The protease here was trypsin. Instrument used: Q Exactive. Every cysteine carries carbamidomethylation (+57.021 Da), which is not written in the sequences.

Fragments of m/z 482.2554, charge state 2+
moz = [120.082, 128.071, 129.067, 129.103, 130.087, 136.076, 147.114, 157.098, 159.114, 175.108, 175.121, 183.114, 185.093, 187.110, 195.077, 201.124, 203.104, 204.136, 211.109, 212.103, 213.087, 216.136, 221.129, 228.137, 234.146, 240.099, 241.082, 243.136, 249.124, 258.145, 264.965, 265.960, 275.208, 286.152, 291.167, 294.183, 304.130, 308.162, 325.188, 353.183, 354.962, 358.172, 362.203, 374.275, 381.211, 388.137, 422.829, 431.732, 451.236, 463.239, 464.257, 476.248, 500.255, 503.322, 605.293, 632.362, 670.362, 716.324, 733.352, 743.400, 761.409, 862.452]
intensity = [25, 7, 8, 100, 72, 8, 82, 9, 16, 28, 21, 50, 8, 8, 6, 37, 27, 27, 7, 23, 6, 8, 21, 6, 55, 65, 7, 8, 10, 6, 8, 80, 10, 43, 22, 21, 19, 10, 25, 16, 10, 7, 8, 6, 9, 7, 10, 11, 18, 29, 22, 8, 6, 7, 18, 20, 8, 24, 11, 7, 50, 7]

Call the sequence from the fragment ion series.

A precursor at m/z 482.2554 with charge 2+ means a neutral mass of 962.496 Da.

For the y series, read from the C-terminus and start from water plus a proton (19.018):
y1 147.114: +128.096 = K
y2 275.208: +128.094 = K
y3 374.275: +99.067 = V
y4 503.322: +129.047 = E
y5 632.362: +129.040 = E
y6 761.409: +129.047 = E
y7 862.452: +101.043 = T
Step from the final y ion to the whole peptide (MH+): 101.05 = T

The spectrum matches TTEEEVKK, whose calculated mass is 962.492 Da.

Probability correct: 99%
Ions assigned: 147.114 y1 | 275.208 y2 | 374.275 y3 | 503.322 y4 | 632.362 y5 | 761.409 y6 | 381.211 y6++ | 862.452 y7 | 431.732 y7++ | 203.104 b2 | 129.103 y1-H2O | 130.087 y1-NH3 | 743.400 y6-H2O | 185.093 b2-H2O | 175.108 a2 | 388.137 internal EEE